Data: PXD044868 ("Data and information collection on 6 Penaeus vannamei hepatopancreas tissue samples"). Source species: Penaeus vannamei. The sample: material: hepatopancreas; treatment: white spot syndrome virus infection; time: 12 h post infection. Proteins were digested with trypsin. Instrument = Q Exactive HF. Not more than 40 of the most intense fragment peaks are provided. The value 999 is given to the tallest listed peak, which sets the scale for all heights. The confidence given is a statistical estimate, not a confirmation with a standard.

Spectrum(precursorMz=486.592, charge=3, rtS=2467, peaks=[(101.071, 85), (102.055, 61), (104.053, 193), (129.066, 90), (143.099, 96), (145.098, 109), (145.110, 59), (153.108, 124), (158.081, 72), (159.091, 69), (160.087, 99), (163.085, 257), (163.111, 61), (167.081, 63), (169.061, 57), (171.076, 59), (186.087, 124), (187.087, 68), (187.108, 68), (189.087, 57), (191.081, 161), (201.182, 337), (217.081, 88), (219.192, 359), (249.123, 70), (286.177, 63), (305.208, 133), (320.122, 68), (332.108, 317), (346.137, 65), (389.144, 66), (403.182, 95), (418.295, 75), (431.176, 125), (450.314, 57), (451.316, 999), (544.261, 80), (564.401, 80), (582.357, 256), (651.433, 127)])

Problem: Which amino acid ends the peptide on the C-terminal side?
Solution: Residue: lysine (K).

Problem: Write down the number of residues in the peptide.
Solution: 10 amino acid residues.

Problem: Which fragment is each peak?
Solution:
mz,ion
451.316,y1
332.108,b3
582.357,y2
104.053,imm(M)
431.176,b4
403.182,a4
217.081,b2
101.071,imm(Q)
544.261,b5
189.087,a2

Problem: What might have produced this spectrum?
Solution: TDDVLFGQMK(itraq8)
Confidence: 0.99